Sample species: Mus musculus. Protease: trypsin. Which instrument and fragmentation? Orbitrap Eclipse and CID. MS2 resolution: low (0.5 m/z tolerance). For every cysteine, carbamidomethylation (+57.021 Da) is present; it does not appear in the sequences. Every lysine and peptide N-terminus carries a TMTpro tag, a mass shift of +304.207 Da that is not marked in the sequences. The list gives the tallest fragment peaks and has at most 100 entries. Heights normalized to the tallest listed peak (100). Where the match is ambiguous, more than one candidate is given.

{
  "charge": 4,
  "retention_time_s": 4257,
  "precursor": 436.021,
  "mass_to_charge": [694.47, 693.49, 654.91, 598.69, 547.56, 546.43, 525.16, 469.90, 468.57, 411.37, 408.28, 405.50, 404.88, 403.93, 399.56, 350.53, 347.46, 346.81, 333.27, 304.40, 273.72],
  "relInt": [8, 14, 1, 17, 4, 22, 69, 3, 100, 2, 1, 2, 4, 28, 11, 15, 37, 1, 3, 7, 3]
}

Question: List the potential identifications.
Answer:
1. QIFLGGVDKR 99%

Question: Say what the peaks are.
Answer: b(2)++ at 273.72, y(2)++ at 304.40, b(3)++ at 347.46, y(7)+++ at 350.53, y(8)+++ at 399.56, b(4)++ at 403.93, y(6)++ at 468.57, y(7)++ at 525.16, b(2)+ at 546.43, b(2)+ isotope at 547.56, y(8)++ at 598.69, b(3)+ at 693.49, b(3)+ isotope at 694.47

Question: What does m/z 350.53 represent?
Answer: For m/z 350.53, the assignment is y(7)+++: the last 7 residues (LGGVDKR), charge 3+.

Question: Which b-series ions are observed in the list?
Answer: b2, b3 and b4.